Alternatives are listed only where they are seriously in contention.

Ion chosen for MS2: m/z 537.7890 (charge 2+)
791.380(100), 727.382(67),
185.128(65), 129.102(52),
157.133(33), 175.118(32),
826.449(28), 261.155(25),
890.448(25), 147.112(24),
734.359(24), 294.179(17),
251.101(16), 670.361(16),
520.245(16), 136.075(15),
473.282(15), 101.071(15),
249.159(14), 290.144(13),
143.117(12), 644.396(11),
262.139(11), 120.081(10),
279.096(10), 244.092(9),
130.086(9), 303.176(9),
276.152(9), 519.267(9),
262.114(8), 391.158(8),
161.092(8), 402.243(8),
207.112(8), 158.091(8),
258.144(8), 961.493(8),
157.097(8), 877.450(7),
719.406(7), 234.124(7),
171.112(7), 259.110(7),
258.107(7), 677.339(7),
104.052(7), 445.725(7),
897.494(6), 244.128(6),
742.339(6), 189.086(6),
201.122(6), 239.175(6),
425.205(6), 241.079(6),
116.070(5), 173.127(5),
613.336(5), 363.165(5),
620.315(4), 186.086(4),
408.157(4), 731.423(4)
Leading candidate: LAVGGGM[Oxidation]AVQR, 99%
Modified residues: oxidation on M7
Formula: C44H79N15O14S
Bonds covered: 10 of 10
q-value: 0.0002
Annotation: 175.12 is y1; 303.18 is y2; 402.24 is y3; 473.28 is y4; 620.32 is y5; 677.34 is y6; 734.36 is y7; 791.38 is y8; 890.45 is y9; 445.73 is y9²⁺; 961.49 is y10; 185.13 is b2; 158.09 is y1-NH3; 613.34 is y6-CH4SO; 670.36 is y7-CH4SO; 727.38 is y8-CH4SO; 826.45 is y9-CH4SO; 157.13 is a2; 101.07 is Imm-Q; 104.05 is Imm-M

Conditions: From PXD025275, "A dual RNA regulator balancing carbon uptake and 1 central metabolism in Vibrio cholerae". Origin (species): Vibrio cholerae O1 biovar El Tor str. N16961. Experimental condition: material: cell lysate immunoprecipitate; genotype: wild type with SPA-tagged vcdP over-expression plasmid; treatment: anti-FLAG pull-down; medium: LB; time: mid-log phase. Protein cleavage by trypsin. Spectra from Q Exactive Plus, fragmentation method HCD.